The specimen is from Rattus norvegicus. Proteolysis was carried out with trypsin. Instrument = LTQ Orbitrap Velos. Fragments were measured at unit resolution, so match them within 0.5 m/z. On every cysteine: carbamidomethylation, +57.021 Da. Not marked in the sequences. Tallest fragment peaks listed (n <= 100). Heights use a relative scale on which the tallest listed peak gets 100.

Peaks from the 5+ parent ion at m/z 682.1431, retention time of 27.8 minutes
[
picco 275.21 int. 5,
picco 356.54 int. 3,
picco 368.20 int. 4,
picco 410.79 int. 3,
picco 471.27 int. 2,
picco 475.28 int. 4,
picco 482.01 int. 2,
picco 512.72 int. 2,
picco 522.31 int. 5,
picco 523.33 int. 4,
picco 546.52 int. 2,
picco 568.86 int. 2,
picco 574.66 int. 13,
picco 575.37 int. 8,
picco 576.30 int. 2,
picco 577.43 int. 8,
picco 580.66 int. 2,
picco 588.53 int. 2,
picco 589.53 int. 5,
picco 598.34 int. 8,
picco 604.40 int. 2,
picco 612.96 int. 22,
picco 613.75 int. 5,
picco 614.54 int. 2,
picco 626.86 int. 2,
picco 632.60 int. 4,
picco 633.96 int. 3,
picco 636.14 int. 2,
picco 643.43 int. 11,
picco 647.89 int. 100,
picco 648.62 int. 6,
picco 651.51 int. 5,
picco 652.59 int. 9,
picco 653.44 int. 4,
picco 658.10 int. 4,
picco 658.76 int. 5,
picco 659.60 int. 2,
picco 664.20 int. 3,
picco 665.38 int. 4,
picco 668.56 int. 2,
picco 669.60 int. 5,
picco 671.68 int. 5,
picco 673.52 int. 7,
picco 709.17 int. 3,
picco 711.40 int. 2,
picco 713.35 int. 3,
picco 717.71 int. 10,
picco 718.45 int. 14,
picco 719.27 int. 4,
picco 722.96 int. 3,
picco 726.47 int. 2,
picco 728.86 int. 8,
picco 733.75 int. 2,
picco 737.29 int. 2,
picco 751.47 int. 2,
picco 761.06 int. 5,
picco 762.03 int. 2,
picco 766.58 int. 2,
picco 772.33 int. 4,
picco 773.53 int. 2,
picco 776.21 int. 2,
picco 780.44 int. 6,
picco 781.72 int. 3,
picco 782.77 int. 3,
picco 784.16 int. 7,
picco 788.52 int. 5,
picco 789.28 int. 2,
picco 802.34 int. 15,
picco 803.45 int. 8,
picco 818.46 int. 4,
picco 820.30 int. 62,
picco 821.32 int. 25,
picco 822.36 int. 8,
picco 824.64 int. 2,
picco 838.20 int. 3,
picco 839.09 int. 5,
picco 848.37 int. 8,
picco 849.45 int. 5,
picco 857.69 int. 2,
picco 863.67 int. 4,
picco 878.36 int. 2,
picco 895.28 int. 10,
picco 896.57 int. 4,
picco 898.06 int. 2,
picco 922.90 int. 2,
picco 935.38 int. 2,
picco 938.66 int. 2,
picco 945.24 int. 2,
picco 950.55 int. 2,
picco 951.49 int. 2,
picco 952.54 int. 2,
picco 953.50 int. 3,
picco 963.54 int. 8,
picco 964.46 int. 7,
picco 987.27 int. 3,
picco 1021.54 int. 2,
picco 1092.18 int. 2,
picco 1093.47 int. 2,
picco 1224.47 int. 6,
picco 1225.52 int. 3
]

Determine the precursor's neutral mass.
3405.679 Da = 5 × (m/z − 1.00728).

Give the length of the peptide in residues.
31 amino acid residues.

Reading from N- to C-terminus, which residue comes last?
Lysine (K)

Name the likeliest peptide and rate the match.
#1 HTEHVTDPKEQTKAELQPLPGETEHVAEAGK - near certain

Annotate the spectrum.
y3+ +AGK: 275.21
y5+ +AE: 475.28
y7+ +HV: 711.40
y12++: 612.96
y14++ +PL: 717.71
b3+ +HTE: 368.20
b7+: 820.30
b7-H2O+ or b14++: 802.34
b7+ M+1: 821.32